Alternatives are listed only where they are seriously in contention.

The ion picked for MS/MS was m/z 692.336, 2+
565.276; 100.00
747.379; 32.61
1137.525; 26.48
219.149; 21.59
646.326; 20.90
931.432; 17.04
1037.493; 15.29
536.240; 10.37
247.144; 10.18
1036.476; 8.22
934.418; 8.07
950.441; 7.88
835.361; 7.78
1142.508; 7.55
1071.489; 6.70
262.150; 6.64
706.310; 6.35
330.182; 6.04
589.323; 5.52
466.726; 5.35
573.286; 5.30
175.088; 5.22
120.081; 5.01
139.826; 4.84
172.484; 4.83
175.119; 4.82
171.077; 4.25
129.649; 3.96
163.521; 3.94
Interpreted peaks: {"y1 +R": 175.119, "y2 +S": 262.150, "y5 +EWE": 706.310, "y6 +E": 835.361, "y7 +V": 934.418, "y8 +H": 1071.489, "y8^2+": 536.240, "y9 +A": 1142.508}
Proposed peptides:
- LQAHVEEWESR	confident
Modified residues: none; Formula: C60H90N18O20; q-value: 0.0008; Protein: [histone H3]-trimethyl-L-lysine(4) demethylase (LOC113495873, A0A7E5VQQ5); Organism: Trichoplusia ni; Precursor neutral mass: 1382.657 Da

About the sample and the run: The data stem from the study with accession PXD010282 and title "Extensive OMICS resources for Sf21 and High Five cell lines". Species listed for the study: Spodoptera frugiperda and Trichoplusia ni. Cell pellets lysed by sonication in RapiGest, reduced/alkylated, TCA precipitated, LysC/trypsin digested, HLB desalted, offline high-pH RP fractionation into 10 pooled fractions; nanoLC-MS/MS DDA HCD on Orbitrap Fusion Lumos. Recorded for this sample: strain: High Five; material: cells; extract: tryptic peptides, high pH reversed-phase prefractionated; method: MaxQuant Andromeda peak list, HCD FTMS. The protease here was trypsin. Peaks come from MaxQuant's processed lists, in which most multiply charged fragments are given as 1+.